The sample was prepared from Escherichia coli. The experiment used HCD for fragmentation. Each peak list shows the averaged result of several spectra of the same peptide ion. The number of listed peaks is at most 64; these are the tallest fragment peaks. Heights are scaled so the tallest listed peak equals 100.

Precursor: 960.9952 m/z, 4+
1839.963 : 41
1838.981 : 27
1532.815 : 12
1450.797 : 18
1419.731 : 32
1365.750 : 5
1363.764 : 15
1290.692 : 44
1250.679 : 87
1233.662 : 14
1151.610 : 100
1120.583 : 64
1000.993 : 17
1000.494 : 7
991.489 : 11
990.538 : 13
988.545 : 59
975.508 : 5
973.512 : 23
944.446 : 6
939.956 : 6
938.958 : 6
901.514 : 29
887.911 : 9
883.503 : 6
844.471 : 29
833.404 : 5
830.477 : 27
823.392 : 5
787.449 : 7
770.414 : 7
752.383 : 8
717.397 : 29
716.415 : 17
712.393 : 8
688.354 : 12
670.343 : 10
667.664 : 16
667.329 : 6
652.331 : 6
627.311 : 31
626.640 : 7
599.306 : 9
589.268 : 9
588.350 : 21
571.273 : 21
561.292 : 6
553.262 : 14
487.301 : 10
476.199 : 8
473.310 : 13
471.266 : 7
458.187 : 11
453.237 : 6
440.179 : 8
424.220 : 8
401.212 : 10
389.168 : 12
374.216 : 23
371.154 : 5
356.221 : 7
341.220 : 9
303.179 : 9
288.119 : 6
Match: IN(deam)C(cam)NLQRLDGPVTGN(deam)GKIINELEGIFEGAGWNVIK (confidence 45%) or INC(cam)N(deam)LQRLDGPVTGN(deam)GKIINELEGIFEGAGWNVIK (confidence 15%) or INC(cam)NLQRLDGPVTGN(deam)GKIIN(deam)ELEGIFEGAGWNVIK (confidence 10%) or IN(deam)C(cam)NLQRLDGPVTGNGKIIN(deam)ELEGIFEGAGWNVIK (confidence 10%)
Assigned peaks, taking the likeliest candidate: {"473.310": "y4", "716.415": "y6 +GW", "787.449": "y7 +A", "844.471": "y8 +G", "973.512": "y9 +E", "1120.583": "y10 +F", "1233.662": "y11 +I", "1290.692": "y12 +G", "1419.731": "y13 +E", "1532.815": "y14 +L", "1151.610": "y21^2+", "341.220": "internal IIN"}